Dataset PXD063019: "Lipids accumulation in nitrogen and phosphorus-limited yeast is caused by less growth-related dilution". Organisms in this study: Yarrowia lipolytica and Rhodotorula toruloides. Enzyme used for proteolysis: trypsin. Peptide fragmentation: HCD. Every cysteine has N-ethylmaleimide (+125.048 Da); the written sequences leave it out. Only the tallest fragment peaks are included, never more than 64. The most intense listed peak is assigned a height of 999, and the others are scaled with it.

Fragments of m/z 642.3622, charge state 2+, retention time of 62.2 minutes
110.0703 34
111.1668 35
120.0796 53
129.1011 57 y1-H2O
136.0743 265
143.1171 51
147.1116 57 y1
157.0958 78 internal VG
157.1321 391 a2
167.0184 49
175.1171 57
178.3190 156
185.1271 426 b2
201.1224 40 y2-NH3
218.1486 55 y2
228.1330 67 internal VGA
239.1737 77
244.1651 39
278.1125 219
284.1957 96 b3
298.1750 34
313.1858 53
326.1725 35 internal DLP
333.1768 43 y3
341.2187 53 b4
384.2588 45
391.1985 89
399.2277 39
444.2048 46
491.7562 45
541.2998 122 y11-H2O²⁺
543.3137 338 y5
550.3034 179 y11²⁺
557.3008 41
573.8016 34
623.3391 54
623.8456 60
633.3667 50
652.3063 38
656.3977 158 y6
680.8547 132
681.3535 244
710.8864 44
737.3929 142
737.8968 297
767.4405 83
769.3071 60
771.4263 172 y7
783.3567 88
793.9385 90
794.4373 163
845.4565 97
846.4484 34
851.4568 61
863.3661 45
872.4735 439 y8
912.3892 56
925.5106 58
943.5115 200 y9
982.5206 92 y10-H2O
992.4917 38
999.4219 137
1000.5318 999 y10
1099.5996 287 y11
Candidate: ALVGATDLPIDAK (confidence 0.99)
Calculated monoisotopic mass: 1282.7133 Da; Mass error: -2.7 ppm; Share of listed intensity explained: 55%; Cleavages seen: 10 of 12; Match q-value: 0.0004